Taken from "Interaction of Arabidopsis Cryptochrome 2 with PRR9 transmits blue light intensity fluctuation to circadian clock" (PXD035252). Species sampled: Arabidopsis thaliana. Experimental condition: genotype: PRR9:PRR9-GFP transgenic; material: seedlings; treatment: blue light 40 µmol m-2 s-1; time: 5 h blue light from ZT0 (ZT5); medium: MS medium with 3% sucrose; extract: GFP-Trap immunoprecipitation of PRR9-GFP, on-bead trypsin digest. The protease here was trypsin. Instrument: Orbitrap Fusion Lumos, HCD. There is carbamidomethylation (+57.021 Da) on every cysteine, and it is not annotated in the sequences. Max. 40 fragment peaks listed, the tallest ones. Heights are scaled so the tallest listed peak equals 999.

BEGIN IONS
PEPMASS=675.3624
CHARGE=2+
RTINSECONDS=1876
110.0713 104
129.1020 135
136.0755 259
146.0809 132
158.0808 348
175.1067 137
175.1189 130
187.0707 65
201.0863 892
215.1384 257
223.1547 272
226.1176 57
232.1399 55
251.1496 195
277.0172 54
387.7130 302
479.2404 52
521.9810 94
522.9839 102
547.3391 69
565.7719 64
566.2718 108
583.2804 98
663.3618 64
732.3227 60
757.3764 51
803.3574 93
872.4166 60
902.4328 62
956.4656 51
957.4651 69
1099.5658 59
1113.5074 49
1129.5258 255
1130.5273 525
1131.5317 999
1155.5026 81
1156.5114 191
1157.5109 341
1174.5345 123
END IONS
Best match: HITLANNENKPV, probability 0.30
Precursor neutral mass: 1348.710 Da
Annotation:
110.07: Imm-H
215.14: y2
223.15: a2
251.15: b2
1099.57: y10